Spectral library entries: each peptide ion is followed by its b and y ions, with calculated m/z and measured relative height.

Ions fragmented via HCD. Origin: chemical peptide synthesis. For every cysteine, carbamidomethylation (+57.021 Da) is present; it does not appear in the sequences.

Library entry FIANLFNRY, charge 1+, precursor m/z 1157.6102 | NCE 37
261.160	999	b2
332.197	310	b3
338.182	80	y2
446.240	599	b4
452.225	100	y3
559.324	210	b5
599.294	110	y4
712.378	130	y5
976.536	80	b8

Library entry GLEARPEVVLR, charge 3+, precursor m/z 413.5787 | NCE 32
171.113	90	b2
175.119	140	y1
288.203	30	y2
356.721	60	y6(2+)
387.271	40	y3
434.772	30	y7(2+)
470.290	440	y8(2+)
486.340	60	y4
534.812	999	y9(2+)
615.382	20	y5
712.435	210	y6

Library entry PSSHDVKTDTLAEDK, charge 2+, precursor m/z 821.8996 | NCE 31
147.113	300	y1
185.092	70	b2
262.140	999	y2
391.182	300	y3
409.183	150	b4
462.219	420	y4
524.210	819	b5
623.278	859	b6
676.351	699	y6
686.341	649	y12(2+)
691.333	370	b13(2+)
729.857	959	y13(2+)
748.847	989	b14(2+)
773.373	679	y14(2+)
791.378	140	y7
892.426	390	y8
967.448	280	b9
1020.521	789	y9
1119.589	539	y10
1181.580	320	b11
1234.616	659	y11
1252.617	280	b12
1381.659	300	b13

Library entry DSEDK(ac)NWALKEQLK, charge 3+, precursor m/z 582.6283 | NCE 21
203.066	180	b2
332.109	20	b3
379.742	30	y6(2+)
415.261	60	y7(2+)
447.136	40	b4
508.300	30	y8(2+)
565.322	150	y9(2+)
617.241	10	b5
650.375	190	y10(2+)
707.888	879	y11(2+)
772.409	999	y12(2+)
815.925	40	y13(2+)

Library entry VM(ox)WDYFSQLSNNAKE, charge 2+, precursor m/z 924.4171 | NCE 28
148.060	10	y1
247.111	999	b2
276.155	240	y2
347.193	110	y3
433.190	130	b3
461.235	110	y4
548.217	250	b4
575.278	170	y5
662.310	480	y6
711.281	110	b5
775.394	260	y7
801.365	40	y13(2+)
858.349	90	b6
874.883	60	y14(2+)
903.453	140	y8
945.381	30	b7
990.485	519	y9
1073.440	30	b8
1137.553	410	y10
1186.524	30	b9
1300.617	270	y11
1415.644	230	y12
1572.679	10	b13
1601.723	490	y13

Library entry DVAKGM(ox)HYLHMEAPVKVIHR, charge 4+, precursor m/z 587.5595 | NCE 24
175.119	285	y1
215.103	285	b2
326.716	285	y5(2+)
425.262	285	y3
439.580	143	y11(3+)
459.711	143	b8(2+)
460.295	285	y8(2+)
516.253	428	b9(2+)
524.330	428	y4
531.629	285	y13(3+)
584.782	285	b10(2+)
590.337	285	y10(2+)
641.659	143	b17(3+)
645.334	571	y16(3+)
652.425	143	y5
658.866	571	y11(2+)
688.033	285	y17(3+)
711.712	999	y18(3+)
714.824	143	b12(2+)
725.040	285	b19(3+)
750.342	428	b13(2+)
848.403	428	b15(2+)